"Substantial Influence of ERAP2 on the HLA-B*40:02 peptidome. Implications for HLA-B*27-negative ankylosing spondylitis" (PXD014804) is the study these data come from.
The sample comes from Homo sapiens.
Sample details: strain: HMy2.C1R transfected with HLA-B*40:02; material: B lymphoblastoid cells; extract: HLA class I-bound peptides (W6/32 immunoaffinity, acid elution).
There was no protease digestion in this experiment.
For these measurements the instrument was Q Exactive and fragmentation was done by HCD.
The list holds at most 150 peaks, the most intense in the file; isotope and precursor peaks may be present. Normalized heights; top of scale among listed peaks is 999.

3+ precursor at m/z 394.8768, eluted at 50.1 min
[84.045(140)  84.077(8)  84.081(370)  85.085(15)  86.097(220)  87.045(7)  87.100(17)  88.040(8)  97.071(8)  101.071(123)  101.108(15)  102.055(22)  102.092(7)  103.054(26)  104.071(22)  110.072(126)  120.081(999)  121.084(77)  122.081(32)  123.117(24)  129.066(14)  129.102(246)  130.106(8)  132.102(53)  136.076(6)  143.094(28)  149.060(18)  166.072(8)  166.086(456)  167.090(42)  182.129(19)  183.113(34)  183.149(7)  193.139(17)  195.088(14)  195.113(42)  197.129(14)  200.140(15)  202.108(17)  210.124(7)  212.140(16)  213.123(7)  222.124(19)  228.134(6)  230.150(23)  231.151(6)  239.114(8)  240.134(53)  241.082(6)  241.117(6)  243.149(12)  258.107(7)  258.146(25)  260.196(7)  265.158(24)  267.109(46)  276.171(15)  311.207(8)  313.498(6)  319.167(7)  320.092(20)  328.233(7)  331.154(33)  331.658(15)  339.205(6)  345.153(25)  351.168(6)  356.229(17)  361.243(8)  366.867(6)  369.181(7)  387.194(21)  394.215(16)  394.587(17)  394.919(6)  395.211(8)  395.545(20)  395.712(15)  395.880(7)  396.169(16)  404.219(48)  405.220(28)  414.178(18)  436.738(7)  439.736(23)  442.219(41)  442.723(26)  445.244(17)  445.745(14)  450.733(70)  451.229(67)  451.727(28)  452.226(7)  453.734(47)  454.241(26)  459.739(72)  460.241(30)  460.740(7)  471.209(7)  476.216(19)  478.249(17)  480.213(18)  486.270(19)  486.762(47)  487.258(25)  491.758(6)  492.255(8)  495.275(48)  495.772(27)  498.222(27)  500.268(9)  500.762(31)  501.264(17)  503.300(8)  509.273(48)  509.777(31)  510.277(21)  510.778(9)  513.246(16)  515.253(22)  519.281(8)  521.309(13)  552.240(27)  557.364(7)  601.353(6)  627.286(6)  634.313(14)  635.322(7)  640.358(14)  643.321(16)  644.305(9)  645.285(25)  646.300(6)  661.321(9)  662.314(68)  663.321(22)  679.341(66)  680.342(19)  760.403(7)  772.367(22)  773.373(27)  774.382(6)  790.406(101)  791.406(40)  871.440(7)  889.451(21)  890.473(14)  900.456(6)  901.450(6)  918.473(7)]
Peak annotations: 120.08 -> immonium F, 166.09 -> y1, 84.08 -> immonium K-NH3, 84.05 -> immonium E-H2O, 101.07 -> immonium Q, 790.41 -> b6, 121.08 -> immonium F isotope, 459.74 -> b7++, 450.73 -> b7-H2O++, 662.31 -> b5, 451.23 -> b7-NH3++, 240.13 -> b2-H2O, 509.27 -> b8++, 167.09 -> y1 isotope, 791.41 -> b6 isotope, 500.76 -> b8-NH3++, 509.78 -> b8++ isotope, 460.24 -> b7++ isotope, 451.73 -> b7-NH3++ isotope, 498.22 -> b4-NH3, 773.37 -> b6-NH3, 258.15 -> b2, 645.29 -> b5-NH3, 265.16 -> y2, 230.15 -> a2, 515.25 -> b4, 663.32 -> b5 isotope, 102.06 -> immonium E, 510.28 -> b8++ 2nd isotope, 387.19 -> b3, 501.26 -> b8-NH3++ isotope, 356.23 -> int KQV, 200.14 -> int QV-CO, 101.11 -> a1, 276.17 -> int FK, 85.09 -> immonium K-NH3 isotope, 890.47 -> a7, 521.31 -> y4, 510.78 -> b8++ 3rd isotope, 644.31 -> b5-H2O, 500.27 -> b8-H2O++, 503.30 -> y4-H2O, 918.47 -> b7, 460.74 -> b7++ 2nd isotope, 258.11 -> int EQ, 452.23 -> b7-NH3++ 2nd isotope, 369.18 -> b3-H2O, 231.15 -> a2 isotope, 774.38 -> b6-NH3 isotope, 228.13 -> int QV, 900.46 -> b7-H2O, 241.12 -> b2-NH3
Top hit: KEEQFKQVF (almost certain, 99%)
Modified residues: none | Elemental formula: C55H83N13O16 | Calculated mass: 1181.6081 Da | Precursor error: +0.4 ppm | Bond coverage: 7 of 8 | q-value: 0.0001 | Observed mass: 1181.609 Da | Residues the ladder does not order: K1-E2